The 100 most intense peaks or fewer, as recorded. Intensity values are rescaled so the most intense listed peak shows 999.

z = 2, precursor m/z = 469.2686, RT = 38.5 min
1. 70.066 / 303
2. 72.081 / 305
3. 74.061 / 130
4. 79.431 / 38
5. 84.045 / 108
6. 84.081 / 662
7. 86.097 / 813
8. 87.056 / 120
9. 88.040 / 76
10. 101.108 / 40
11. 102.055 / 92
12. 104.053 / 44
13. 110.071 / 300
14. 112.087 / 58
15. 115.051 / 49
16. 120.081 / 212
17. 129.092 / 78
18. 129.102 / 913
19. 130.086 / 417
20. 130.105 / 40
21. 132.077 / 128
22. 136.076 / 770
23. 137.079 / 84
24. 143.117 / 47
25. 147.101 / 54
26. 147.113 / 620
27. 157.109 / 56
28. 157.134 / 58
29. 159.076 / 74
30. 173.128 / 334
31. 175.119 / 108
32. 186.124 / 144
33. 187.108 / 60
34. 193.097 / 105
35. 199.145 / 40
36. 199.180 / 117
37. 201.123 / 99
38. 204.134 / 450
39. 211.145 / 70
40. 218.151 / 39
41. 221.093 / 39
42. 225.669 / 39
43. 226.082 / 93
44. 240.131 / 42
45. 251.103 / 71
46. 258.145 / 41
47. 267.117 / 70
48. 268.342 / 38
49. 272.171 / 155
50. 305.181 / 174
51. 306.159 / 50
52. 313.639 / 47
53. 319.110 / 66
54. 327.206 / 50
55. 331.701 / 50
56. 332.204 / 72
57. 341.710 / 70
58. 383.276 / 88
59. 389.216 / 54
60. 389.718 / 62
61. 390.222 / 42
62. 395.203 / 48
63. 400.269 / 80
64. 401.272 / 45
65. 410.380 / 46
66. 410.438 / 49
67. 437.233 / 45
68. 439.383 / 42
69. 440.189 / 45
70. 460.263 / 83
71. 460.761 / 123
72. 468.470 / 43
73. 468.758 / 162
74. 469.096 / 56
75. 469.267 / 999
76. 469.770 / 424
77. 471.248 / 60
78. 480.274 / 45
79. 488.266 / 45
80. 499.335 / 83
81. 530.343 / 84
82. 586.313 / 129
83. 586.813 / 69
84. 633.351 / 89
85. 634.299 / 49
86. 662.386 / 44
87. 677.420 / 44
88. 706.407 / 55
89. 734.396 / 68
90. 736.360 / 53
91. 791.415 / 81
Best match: RLLFCTGK (prob. 50%) / RLIFCTGK (prob. 50%)
Measured neutral mass: 936.523 Da
Peak assignments under the best match: y1 at 147.113 | y2 at 204.134 | y3 at 305.181 | b3 at 383.276 | b4 at 530.343 | b5 at 633.351 | b6 at 734.396 | b7 at 791.415 | y1-18 at 129.102 | y1-17 at 130.086 | y2-18 at 186.124 | y2-17 at 187.108 | a6 at 706.407 | prec-18^2 at 460.263 | prec-17^2 at 460.761 | prec^2 at 469.267 | Imm-T at 74.061 | Imm-K-17 at 84.081 | Imm-L/I at 86.097 | Imm-K at 101.108 | Imm-R-17 at 112.087 | Imm-F at 120.081 | y1-18 M+1 at 130.105 | prec^2 M+1 at 469.770

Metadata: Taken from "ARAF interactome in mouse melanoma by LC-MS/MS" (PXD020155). Species: Mus musculus. The sample: strain: NRAS-mutated mouse melanoma cells; material: cultured melanoma cells; medium: HAM F-12 with 10% fetal bovine serum; extract: anti-ARAF immunoprecipitation, on-bead tryptic digest. Protease: trypsin. Mass spectrometer Q Exactive HF-X, fragmentation HCD.